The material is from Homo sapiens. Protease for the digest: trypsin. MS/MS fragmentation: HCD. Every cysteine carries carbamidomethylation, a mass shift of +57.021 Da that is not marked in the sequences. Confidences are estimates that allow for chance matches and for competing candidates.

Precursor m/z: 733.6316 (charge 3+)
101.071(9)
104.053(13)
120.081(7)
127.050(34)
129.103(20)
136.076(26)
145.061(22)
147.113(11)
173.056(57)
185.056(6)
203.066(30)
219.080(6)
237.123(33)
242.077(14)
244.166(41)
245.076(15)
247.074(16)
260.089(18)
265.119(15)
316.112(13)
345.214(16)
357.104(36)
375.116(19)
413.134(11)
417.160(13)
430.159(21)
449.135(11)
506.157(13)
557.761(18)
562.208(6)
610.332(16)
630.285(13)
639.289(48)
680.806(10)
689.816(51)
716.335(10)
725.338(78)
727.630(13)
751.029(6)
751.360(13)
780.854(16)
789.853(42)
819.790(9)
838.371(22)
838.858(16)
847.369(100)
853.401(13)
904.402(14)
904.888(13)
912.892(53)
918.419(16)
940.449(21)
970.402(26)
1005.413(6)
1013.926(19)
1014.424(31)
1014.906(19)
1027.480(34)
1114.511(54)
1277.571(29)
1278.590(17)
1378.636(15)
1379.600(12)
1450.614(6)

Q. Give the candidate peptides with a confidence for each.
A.
1) GDSDMDEATYSSSQDHQTPK [high]

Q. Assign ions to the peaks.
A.
101.07 → imm. Q
104.05 → imm. M
129.10 → y1-18
136.08 → imm. Y
145.06 → a2
147.11 → y1
173.06 → b2
185.06 → DS-18 internal
203.07 → DS internal
219.08 → DM-28 internal
237.12 → TY-28 internal
242.08 → b3-18
244.17 → y2
245.08 → DE internal
247.07 → DM internal
260.09 → b3
265.12 → TY internal
316.11 → DEA internal
345.21 → y3
357.10 → b4-18
375.12 → b4
417.16 → DEAT internal
449.14 → DSDM internal
506.16 → b5
557.76 → y10^2+
610.33 → y5
630.29 → y11-18^2+
639.29 → y11^2+
680.81 → y12-18^2+
689.82 → y12^2+
716.34 → y13-18^2+
725.34 → y13^2+
727.63 → parent-18^3+
780.85 → y14-18^2+
789.85 → y14^2+
838.37 → y15-18^2+
838.86 → y15-17^2+
847.37 → y15^2+
912.89 → y16^2+
940.45 → y8
970.40 → y17^2+
1005.41 → y18-17^2+
1013.93 → y18^2+
1014.42 → y18^2+ isotope
1027.48 → y9
1114.51 → y10
1277.57 → y11
1378.64 → y12

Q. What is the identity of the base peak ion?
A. m/z 847.369 corresponds to y15^2+, i.e. the last 15 residues (DEATYSSSQDHQTPK), charge 2+.

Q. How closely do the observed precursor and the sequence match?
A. The theoretical m/z is 733.6308, which gives an error of +1.1 ppm.

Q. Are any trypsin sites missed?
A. No site was missed.

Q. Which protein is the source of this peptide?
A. Tyrosine-protein phosphatase non-receptor type 13 (PTPN13, Q12923), residues 1319 to 1338.